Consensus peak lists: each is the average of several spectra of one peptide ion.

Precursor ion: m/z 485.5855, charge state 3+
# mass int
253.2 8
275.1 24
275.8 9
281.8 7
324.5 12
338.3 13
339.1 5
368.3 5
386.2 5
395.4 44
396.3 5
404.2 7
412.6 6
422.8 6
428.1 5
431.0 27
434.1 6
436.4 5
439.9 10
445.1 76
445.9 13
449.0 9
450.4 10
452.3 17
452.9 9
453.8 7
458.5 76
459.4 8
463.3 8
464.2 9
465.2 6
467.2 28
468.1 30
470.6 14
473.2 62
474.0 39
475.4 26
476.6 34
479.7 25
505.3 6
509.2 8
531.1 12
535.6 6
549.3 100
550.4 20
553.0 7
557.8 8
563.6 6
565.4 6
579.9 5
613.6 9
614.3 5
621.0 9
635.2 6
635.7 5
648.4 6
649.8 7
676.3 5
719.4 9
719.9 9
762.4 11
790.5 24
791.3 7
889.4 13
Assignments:
  452.3 y4
  549.3 y5
  648.4 y6
  762.4 y7
  467.2 y9 2+
  386.2 b4
  404.2 b8 2+
  553.0 b11 2+
  368.3 b4-H2O
  505.3 b5-H2O
  338.3 b7-H2O 2+
  395.4 b8-H2O 2+
  479.7 parent-H2O 3+
  550.4 y5 isotope
Proposed sequence: QGTVHGLNVPTGM(ox)K
Confidence: high
Calculated monoisotopic mass: 1453.7347 Da; Explained intensity: 29%; Bond coverage: 7 of 13; Protein: Phosphoribosylaminoimidazole-succinocarboxamide synthase (ade7, Q9UUB4); Protein positions: 130-143; Organism: Schizosaccharomyces pombe

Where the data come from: Sample species: Schizosaccharomyces pombe. The fragments were produced by CID. Expect fragment mass errors of up to 0.5 m/z.